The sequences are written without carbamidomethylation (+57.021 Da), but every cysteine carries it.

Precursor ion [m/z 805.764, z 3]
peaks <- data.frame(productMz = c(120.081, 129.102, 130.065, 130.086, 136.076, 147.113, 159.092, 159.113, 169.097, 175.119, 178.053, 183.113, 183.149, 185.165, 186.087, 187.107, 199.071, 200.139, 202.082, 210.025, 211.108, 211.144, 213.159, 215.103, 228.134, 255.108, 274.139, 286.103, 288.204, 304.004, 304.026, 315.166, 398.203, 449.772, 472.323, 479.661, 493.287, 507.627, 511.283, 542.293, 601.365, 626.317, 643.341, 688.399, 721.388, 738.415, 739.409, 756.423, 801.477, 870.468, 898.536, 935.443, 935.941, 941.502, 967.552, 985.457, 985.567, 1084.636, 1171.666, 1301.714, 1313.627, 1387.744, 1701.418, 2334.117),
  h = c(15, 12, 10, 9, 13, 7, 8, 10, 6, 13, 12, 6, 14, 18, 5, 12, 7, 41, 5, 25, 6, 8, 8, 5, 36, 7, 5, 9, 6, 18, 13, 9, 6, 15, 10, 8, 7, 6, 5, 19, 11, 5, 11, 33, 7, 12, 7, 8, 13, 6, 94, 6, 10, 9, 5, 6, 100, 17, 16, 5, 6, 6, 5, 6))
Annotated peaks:
175.12: y1
288.20: y2
472.32: y4
601.37: y5
688.40: y6
801.48: y7
898.54: y8
449.77: y8^2+
985.57: y9
493.29: y9^2+
1084.64: y10
1171.67: y11
1387.74: y13
228.13: b2
315.17: b3
542.29: b5
643.34: b6
756.42: b7
870.47: b8
941.50: b9
967.55: y9-18
211.11: b2-17
626.32: b6-17
738.42: b7-18
1313.63: b13-18
200.14: a2
159.11: int. SV-28
169.10: int. SV-18
183.15: int. PL-28
186.09: int. NA
187.11: int. SV
202.08: int. SN
211.14: int. PL
274.14: int. SVS
Interpretation: NLSNLTINASSESVSPLSEALLR - 99%
Mods: none
Molecular formula: C102H175N29O38
Intensity explained: 67%
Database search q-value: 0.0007
Source protein: Developmental pluripotency-associated protein 3 (DPPA3, Q6W0C5)
Neutral mass: 2414.270 Da
Order not fixed by the main ion series: N1-L2, N4-L5, S11-E12, A20-L21

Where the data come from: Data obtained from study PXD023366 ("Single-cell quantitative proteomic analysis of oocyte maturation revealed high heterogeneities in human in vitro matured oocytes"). Species sampled: Homo sapiens. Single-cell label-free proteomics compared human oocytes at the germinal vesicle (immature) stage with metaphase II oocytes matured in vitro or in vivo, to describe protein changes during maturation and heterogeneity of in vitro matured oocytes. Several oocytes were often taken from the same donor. Recorded for this sample: material: oocyte (single cell); time: metaphase II; treatment: in vitro maturation. Enzyme used for proteolysis: trypsin. Acquired on Q Exactive HF with HCD.